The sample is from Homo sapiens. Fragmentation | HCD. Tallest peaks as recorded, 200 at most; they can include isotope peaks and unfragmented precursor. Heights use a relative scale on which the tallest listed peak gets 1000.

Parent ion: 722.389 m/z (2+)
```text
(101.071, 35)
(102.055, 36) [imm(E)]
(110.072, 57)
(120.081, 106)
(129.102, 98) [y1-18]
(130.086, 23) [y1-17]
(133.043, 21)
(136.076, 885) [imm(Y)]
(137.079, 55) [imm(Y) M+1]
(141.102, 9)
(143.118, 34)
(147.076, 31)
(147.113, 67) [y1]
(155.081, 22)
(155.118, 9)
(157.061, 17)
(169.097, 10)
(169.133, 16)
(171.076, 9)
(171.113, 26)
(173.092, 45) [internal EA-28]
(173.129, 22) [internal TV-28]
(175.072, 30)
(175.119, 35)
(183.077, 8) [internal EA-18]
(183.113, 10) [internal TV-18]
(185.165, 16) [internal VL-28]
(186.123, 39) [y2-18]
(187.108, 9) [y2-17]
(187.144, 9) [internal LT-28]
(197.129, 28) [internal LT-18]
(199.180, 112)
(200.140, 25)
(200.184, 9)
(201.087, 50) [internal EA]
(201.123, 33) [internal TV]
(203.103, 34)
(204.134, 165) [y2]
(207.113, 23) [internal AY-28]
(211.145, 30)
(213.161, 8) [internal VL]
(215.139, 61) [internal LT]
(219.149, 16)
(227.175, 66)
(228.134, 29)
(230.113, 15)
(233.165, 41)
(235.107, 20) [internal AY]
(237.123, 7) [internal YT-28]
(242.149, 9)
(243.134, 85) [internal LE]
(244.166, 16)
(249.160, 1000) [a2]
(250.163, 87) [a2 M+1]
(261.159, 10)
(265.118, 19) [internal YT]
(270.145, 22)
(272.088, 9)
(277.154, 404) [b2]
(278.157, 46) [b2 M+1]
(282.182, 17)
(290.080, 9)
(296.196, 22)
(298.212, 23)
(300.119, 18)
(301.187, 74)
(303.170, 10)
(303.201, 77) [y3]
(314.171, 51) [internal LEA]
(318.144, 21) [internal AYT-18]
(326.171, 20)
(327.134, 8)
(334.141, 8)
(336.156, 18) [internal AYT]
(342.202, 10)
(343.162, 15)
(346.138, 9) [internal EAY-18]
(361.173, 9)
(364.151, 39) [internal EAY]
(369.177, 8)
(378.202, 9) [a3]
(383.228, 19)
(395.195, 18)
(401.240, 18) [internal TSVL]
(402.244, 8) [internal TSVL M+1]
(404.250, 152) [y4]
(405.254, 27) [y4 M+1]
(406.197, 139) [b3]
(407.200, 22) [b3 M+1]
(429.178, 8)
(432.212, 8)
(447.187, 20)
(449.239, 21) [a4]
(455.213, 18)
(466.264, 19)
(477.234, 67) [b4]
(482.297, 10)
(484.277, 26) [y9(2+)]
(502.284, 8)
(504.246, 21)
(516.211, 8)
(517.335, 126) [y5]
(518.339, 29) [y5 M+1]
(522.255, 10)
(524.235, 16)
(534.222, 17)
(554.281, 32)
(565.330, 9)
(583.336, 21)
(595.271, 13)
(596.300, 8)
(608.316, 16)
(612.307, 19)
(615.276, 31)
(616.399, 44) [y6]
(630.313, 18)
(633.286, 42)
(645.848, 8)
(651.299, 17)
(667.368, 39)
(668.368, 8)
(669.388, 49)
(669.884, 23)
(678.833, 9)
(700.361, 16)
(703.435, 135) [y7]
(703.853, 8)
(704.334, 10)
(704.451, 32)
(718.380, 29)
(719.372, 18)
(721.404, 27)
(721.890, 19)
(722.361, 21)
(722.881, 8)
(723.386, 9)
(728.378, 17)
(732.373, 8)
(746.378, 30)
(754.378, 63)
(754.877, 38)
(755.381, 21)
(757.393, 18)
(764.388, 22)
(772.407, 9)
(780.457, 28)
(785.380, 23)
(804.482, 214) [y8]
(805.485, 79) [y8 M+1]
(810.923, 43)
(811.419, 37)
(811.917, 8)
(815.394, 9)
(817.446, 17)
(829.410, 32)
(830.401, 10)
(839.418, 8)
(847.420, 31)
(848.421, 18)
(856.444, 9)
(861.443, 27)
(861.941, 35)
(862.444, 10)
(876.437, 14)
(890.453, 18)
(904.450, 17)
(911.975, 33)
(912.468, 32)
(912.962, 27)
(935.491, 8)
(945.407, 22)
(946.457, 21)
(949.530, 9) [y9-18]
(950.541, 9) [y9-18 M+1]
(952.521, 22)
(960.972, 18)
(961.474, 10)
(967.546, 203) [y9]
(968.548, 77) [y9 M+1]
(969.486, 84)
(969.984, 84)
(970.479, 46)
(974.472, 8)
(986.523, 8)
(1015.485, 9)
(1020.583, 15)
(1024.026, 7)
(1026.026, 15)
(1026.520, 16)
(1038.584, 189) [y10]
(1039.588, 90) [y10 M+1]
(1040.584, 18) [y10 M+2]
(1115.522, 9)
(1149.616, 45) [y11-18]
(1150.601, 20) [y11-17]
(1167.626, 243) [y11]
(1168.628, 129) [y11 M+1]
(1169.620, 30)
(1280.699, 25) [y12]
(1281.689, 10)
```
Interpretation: YLEAYTSVLTVGK 99%
Modifications: none
Elemental formula: C67H106N14O21
Calculated monoisotopic mass: 1442.7657 Da
Explained intensity: 65%
Bond coverage: 12 of 12
Source protein: Diphthine methyl ester synthase (DPH5, Q9H2P9)
Residues: 30-42
Precursor neutral mass: 1442.763 Da
Order not fixed by the main ion series: none